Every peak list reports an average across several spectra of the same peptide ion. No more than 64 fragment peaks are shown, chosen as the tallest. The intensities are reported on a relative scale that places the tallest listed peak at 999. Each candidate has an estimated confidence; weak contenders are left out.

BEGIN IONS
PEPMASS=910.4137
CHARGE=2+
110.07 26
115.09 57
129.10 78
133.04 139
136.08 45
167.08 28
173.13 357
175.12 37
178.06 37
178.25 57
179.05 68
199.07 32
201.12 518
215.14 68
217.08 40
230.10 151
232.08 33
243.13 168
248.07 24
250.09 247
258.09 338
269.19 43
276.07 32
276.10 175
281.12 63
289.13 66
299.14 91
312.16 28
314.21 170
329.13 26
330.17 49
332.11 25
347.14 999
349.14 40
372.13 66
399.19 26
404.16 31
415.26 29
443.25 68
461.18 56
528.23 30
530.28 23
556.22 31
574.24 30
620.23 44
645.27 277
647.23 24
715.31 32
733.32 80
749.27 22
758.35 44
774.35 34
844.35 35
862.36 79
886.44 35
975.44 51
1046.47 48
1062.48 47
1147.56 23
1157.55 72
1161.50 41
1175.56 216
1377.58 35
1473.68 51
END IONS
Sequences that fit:
1. SLLESEDC[Carbamidomethyl]KLPSNPC[Carbamidomethyl]A | 99%
PTMs: carbamidomethylation on C8 and carbamidomethylation on C15; Explained intensity: 81%; Residues whose order the peaks leave open: S1-L2, P11-S12, C15-A16
Assignments: 250.09 = y2; 347.14 = y3; 461.18 = y4; 645.27 = y6; 758.35 = y7; 886.44 = y8; 1046.47 = y9; 1161.50 = y10; 1377.58 = y12; 201.12 = b2; 314.21 = b3; 443.25 = b4; 530.28 = b5; 774.35 = b7; 1062.48 = b9; 1175.56 = b10; 1473.68 = b13; 232.08 = y2-H2O; 329.13 = y3-H2O; 1157.55 = b10-H2O; 173.13 = a2; 415.26 = a4; 1147.56 = a10; 199.07 = internal-ES-H2O; 215.14 = internal-LE-CO; 217.08 = internal-ES; 230.10 = internal-PC[Carbamidomethyl]-CO; 243.13 = internal-LE; 248.07 = internal-DC[Carbamidomethyl]-CO; 258.09 = internal-PC[Carbamidomethyl]; 276.07 = internal-DC[Carbamidomethyl]; 281.12 = internal-PSN-H2O; 289.13 = internal-C[Carbamidomethyl]K; 299.14 = internal-PSN; 312.16 = internal-LES-H2O; 330.17 = internal-LES; 332.11 = internal-SED; 372.13 = internal-NPC[Carbamidomethyl]; 404.16 = internal-DC[Carbamidomethyl]K; 556.22 = internal-PSNPC[Carbamidomethyl]; 133.04 = Imm-C(cam)

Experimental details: The material is from Homo sapiens. Fragmentation technique: HCD.